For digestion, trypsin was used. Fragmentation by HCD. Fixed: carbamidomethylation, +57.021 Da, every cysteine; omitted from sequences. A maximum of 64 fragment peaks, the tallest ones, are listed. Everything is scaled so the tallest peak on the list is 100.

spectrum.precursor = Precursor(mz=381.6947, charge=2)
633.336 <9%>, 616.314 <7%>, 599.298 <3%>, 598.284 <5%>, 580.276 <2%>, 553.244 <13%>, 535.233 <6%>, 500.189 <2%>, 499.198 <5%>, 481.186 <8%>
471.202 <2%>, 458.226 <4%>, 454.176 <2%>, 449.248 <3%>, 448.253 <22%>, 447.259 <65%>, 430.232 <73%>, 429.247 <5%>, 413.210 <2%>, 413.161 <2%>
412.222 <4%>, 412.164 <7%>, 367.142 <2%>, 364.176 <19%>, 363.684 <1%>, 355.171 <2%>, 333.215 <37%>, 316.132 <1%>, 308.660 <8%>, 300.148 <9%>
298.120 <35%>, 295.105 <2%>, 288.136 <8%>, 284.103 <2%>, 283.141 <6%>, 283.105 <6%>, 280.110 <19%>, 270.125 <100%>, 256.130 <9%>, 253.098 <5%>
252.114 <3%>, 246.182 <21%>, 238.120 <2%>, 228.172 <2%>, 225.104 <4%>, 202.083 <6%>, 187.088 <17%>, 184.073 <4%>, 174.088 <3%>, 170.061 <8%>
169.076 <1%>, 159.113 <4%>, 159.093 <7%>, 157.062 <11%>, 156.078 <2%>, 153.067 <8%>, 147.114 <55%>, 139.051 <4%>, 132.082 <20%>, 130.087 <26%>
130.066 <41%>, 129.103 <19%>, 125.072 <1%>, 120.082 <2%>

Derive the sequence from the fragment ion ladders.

The precursor, m/z 381.6947 with charge state 2+, has neutral mass 761.375 Da.

Reading the y ions from the C-terminus, with water plus a proton (19.018) as the start:
y1 147.114: +128.096 = K
y2 246.182: +99.068 = V
y3 333.215: +87.033 = S
y4 447.259: +114.044 = N
y5 633.336: +186.077 = W
Intact peptide (MH+) less the final y ion: 129.05 = E

It matches EWNSVK, which is 761.371 Da by calculation.

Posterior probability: 0.99
Identified fragments:
y1 +K	147.114
y2 +V	246.182
y3 +S	333.215
y4 +N	447.259
y5 +W	633.336
b2 +EW	316.132
y1-H2O	129.103
y1-NH3	130.087
y2-H2O	228.172
y4-H2O	429.247
y4-NH3	430.232
y5-NH3	616.314
y5-NH3 2+	308.660
b2-H2O	298.120
b3-H2O	412.164
b4-H2O	499.198
a2	288.136
internal NS-CO	174.088
internal NS-H2O	184.073
internal NS	202.083
immonium W	159.093